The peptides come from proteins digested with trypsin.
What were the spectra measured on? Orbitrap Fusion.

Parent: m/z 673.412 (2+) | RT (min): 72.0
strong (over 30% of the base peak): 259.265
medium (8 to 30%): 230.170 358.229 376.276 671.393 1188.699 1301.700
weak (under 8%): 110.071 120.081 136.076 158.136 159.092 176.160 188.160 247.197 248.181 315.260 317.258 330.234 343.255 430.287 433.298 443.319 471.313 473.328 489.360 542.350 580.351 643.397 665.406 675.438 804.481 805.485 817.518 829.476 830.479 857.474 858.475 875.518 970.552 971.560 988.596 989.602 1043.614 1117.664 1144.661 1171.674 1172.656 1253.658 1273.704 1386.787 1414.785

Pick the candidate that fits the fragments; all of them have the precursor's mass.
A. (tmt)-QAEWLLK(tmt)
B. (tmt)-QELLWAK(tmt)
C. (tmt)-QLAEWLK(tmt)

Answer: C
Number of matched b and y ions: 6 for A, 5 for B and 12 for C.

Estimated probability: 0.90
What each peak is:
mz,ion
230.170,cleaved tag
376.276,y1
358.229,b1
671.393,b4
471.313,b2
489.360,y2
330.234,a1
542.350,b3
675.438,y3
875.518,y5
443.319,a2
857.474,b5
159.092,immonium W
643.397,a4
829.476,a5
988.596,y6
804.481,y4
970.552,b6